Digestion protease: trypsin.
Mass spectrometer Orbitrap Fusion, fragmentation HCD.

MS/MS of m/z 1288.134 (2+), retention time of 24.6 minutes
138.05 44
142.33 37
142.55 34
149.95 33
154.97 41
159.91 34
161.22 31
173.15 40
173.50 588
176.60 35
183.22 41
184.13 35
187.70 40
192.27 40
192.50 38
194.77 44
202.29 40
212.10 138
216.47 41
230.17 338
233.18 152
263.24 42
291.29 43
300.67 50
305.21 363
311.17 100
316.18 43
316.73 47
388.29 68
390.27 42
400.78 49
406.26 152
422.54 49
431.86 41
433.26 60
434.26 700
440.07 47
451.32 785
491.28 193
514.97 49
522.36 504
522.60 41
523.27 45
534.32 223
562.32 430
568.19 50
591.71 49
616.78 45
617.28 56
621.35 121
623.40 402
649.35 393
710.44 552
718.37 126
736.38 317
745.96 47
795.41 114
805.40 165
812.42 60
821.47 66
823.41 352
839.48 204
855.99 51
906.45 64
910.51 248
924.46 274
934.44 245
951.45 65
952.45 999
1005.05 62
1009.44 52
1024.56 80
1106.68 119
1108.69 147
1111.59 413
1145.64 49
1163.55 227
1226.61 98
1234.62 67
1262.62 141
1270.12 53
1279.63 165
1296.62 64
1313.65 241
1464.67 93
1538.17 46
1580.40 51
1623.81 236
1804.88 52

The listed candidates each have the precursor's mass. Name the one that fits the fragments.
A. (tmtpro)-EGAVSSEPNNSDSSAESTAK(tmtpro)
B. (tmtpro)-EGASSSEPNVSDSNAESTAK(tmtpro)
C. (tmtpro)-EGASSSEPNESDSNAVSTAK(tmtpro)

The answer is B. For the b and y ions, the match counts are 9 for A, 22 for B and 14 for C.

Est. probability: 0.99
Ion assignments: 451.32 [y1], 522.36 [y2], 623.40 [y3], 710.44 [y4], 839.48 [y5], 910.51 [y6], 1024.56 [y7], 1111.59 [y8], 1226.61 [y9], 1313.65 [y10], 1623.81 [y13], 812.42 [y13++], 434.26 [b1], 491.28 [b2], 562.32 [b3], 649.35 [b4], 736.38 [b5], 823.41 [b6], 952.45 [b7], 1163.55 [b9], 1262.62 [b10], 1464.67 [b12], 821.47 [y5-H2O], 1296.62 [y10-NH3], 718.37 [b5-H2O], 805.40 [b6-H2O], 934.44 [b7-H2O], 406.26 [a1], 534.32 [a3], 621.35 [a4], 795.41 [a6], 924.46 [a7], 1234.62 [a10], 1279.63 [parent-NH3++], 212.10 [internal PN], 311.17 [internal PNV], 305.21 [whole tag]